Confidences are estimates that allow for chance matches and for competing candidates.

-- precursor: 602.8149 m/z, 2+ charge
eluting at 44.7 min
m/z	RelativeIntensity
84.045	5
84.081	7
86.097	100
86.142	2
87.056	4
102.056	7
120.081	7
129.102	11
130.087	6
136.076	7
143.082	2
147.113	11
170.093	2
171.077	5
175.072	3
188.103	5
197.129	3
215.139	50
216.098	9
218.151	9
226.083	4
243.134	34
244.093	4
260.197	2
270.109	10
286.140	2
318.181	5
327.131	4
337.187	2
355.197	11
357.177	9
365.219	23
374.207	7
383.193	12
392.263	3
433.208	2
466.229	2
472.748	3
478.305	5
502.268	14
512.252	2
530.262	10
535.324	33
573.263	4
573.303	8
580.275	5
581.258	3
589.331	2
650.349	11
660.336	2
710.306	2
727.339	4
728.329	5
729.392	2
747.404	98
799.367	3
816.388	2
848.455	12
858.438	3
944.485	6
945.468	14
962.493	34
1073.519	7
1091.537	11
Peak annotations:
mz,ion
84.045,Imm-E-H2O
84.081,Imm-K-NH3
86.097,Imm-L/I
87.056,Imm-N
102.056,Imm-E
120.081,Imm-F
129.102,y1-H2O
130.087,y1-NH3
147.113,y1
188.103,internal-NT-CO
215.139,a2
216.098,internal-NT
218.151,y2
226.083,internal-EN-H2O
243.134,b2
244.093,internal-EN
270.109,internal-PDG
286.140,internal-DGL
318.181,internal-GLF
357.177,b3
365.219,y3
374.207,y7^2
383.193,internal-PDGL
433.208,internal-DGLF
472.748,y9-H2O^2
478.305,y4
530.262,internal-PDGLF
535.324,y5
650.349,y6
710.306,b7-NH3
729.392,y7-H2O
747.404,y7
848.455,y8
944.485,y9-H2O
945.468,y9-NH3
962.493,y9
1073.519,y10-H2O
1091.537,y10
Match: IENTPDGLFAK, 0.99
Molecular formula: C54H85N13O18
Mass error: +1.4 ppm
Intensity explained: 85%
Cleavages seen: 10 of 10
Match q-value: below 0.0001
Measured neutral mass: 1203.615 Da
Order not fixed by the main ion series: none

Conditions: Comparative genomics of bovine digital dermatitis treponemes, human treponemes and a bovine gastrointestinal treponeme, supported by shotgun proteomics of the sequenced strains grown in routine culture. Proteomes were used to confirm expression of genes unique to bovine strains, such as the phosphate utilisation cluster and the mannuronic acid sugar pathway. Conditions of this sample: organism: Treponema phagedenis; material: cell pellet. Cleaved with trypsin. Mass spectrometer: Q Exactive.